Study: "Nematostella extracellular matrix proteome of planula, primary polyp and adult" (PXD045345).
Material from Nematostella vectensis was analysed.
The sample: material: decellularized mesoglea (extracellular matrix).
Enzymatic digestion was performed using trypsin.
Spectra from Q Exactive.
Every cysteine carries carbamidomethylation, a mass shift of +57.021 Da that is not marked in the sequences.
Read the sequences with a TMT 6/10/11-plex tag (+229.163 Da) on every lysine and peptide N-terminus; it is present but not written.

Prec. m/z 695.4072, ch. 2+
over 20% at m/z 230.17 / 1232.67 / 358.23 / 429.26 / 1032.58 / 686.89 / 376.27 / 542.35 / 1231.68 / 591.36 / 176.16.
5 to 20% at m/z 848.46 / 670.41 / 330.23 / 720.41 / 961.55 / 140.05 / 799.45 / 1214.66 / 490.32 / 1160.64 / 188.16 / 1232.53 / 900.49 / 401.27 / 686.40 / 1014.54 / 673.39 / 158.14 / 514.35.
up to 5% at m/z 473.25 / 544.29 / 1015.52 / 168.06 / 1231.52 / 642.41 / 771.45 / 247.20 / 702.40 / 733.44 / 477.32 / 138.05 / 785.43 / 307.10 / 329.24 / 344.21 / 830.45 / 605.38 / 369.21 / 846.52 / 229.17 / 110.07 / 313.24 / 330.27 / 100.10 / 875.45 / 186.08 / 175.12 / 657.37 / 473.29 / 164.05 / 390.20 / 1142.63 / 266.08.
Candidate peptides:
#1 QALQETNK | 0.99
PTMs: only the fixed ones
Molecular formula: C54[13C]8H106N14[15N]2O19
Calculated mass: 1388.8029 Da
Precursor mass error: -2.2 ppm
Bond coverage: 7 of 7
Ions assigned: y1 376.27, y2 490.32, y3 591.36, y4 720.41, y5 848.46, y6 961.55, y7 1032.58, b1 358.23, b2 429.26, b3 542.35, b4 670.41, b5 799.45, b6 900.49, b7 1014.54, y2-NH3 473.29, y4-H2O 702.40, y5-H2O 830.45, a1 330.23, a2 401.27, a3 514.35, a4 642.41, a5 771.45, prec-H2O²⁺ 686.40, prec-NH3²⁺ 686.89, intact tag 230.17